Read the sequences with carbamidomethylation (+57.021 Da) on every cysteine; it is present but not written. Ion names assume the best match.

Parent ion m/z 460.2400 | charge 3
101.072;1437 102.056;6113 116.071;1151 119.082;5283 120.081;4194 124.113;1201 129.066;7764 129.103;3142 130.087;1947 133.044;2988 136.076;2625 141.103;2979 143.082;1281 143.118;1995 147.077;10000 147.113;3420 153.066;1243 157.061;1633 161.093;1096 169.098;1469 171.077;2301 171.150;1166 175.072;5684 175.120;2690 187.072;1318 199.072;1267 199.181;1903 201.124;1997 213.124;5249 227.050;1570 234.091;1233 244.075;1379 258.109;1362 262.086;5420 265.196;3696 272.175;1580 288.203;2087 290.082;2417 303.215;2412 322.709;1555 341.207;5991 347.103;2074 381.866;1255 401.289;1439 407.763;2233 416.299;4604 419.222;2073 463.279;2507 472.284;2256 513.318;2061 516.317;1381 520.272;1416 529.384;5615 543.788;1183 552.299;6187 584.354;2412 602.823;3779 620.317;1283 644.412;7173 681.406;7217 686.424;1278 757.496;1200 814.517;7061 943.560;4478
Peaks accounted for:
y1 +K 147.113
y2 +R 303.215
y3 +L 416.299
y4 +L 529.384
y4^2+ 265.196
y5 +D 644.412
y5^2+ 322.709
y6 +L 757.496
y7 +G 814.517
y7^2+ 407.763
y8 +E 943.560
y8^2+ 472.284
y9^2+ +C 552.299
y10^2+ +T 602.823
b2 +SS 175.072
y1-H2O 129.103
y1-NH3 130.087
y8-H2O^2+ 463.279
y9-NH3^2+ 543.788
b2-H2O 157.061
b3-H2O 258.109
a2 147.077
internal EG 187.072
internal TC-CO 234.091
internal TC-H2O 244.075
internal TC 262.086
internal CE 290.082
internal CEG 347.103
Imm-E 102.056
Imm-C(cam) 133.044
Top candidate: SSTCEGLDLLRK
Estimated probability: 99%
PTMs: only the fixed ones; Share of listed intensity explained: 56%; Species: Homo sapiens; Precursor neutral mass: 1377.698 Da; Order taken from the database: none

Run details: Sample origin: Homo sapiens. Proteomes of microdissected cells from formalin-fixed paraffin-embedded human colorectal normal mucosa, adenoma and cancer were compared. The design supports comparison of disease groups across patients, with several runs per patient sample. Sample conditions: material: colorectal tissue, microdissected cells (FFPE); clinical group: adenoma. Cleavage enzyme: trypsin. Ions fragmented via HCD.